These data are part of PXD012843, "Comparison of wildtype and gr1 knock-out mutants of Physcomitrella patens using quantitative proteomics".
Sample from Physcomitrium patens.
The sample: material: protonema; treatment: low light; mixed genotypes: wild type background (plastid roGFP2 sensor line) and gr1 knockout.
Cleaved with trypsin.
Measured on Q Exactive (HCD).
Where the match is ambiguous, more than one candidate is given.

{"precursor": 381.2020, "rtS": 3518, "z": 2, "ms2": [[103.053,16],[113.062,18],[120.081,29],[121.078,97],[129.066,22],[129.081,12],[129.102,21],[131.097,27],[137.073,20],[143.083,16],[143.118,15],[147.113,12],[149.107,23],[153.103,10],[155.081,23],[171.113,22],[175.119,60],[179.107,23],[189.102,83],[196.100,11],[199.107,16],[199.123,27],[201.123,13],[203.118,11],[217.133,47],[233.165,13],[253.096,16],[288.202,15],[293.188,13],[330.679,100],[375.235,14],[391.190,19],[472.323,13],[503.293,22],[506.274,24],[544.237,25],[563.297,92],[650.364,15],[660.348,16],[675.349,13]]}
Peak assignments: [(175.119, "y1"), (288.202, "y2"), (375.235, "y3"), (506.274, "y4"), (563.297, "y5"), (660.348, "y6"), (330.679, "y6++"), (199.107, "b2"), (171.113, "a2")]
Suggested sequence: TPGMSLR
Certainty: very high, 98%
Other candidates: none
Matched intensity: 33%
Residues the ladder does not order: none